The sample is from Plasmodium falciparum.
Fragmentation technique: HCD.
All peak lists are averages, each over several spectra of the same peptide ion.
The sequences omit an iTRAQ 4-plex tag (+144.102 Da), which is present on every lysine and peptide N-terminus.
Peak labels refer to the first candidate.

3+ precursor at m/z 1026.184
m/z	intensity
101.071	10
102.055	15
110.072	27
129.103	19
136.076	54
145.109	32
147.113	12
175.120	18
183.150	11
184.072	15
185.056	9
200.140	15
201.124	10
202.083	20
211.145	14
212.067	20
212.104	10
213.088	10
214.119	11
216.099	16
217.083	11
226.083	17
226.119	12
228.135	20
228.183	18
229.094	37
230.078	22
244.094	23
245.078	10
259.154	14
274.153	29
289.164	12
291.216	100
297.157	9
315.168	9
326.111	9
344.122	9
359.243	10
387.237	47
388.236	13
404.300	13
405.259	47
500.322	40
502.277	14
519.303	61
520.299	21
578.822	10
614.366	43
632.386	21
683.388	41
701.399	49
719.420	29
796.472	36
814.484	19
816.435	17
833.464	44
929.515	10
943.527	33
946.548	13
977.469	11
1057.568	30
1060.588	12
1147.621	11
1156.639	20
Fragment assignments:
291.22: y1+ +K
405.26: y2+ +N
519.30: y3+ +N
632.39: y4+ +I
719.42: y5+ +S
833.46: y6+ +N
946.55: y7+ +I
1060.59: y8+ +N
1147.62: y9+ +S
274.15: b1+ +E
387.24: b2+ +I
500.32: b3+ +I
614.37: b4+ +N
701.40: b5+ +S
814.48: b6+ +I
943.53: b7+ +E
1057.57: b8+ +N
1156.64: b9+ +V
388.24: y2-NH3+
502.28: y3-NH3+
816.44: y6-NH3+
929.52: y7-NH3+
683.39: b5-H2O+
796.47: b6-H2O+
359.24: a2+
184.07: int. NS-H2O
200.14: int. IN-CO
201.12: int. SI
202.08: int. NS
214.12: int. NV
216.10: int. TN
217.08: int. SE
226.08: int. EN-H2O
228.14: int. IN
229.09: int. NN
244.09: int. EN
297.16: int. INS-H2O
315.17: int. INS
102.06: imm. E
145.11: whole tag
520.30: y3+ 13C
Assignment: EIINSIENVSETNNNNSNINSINNK 99%
Molecular formula: C120[13C]6H210N38[15N]2O49
Backbone bonds with an ion: 18 of 24
Residues the ladder does not order: S10-N16